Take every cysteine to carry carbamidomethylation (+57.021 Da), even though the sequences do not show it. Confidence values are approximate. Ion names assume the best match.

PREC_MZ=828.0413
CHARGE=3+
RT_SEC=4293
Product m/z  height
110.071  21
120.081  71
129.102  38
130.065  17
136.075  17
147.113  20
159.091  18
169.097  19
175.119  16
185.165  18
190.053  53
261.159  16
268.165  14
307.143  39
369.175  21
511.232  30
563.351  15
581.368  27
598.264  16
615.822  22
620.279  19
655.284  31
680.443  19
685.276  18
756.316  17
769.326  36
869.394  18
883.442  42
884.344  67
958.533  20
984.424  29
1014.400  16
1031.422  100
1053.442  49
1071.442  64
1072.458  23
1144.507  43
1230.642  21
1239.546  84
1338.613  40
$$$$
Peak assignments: 147.11 [y(1) +K], 307.14 [y(2) +C], 511.23 [y(4) +GF], 598.26 [y(5) +S], 655.28 [y(6) +G], 769.33 [y(7) +N], 1031.42 [y(9) +FD], 1144.51 [y(10) +I], 190.05 [b(1) +(ac)-M(ox)], 685.28 [b(5)], 756.32 [b(6) +A], 869.39 [b(7) +L], 984.42 [b(8) +D], 1239.55 [b(11) +SPA], 620.28 [b(11) 2+], 1338.61 [b(12) +V], 129.10 [y(1)-H2O], 1014.40 [y(9)-NH3], 1053.44 [b(9)-H2O], 169.10 [int(PA)], 261.16 [int(IF)], 268.17 [int(PAV)], 110.07 [imm H], 120.08 [imm F]
Matches:
1. (ac)-M(ox)FNPHALDSPAVIFDNGSGFCK (99%)
Modified residues: acetylation on the N-terminus and oxidation on M1
Formula: C110H160N28O34S2
Cleavages seen: 14 of 21
Protein: Actin-related protein T2 (ACTRT2, Q8TDY3)
Residues: 1-22
Species: Homo sapiens
Precursor neutral mass: 2481.102 Da

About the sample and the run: Organism of origin: Homo sapiens. Sample conditions: material: ejaculated spermatozoa. The digestion used trypsin. The fragments were produced by HCD.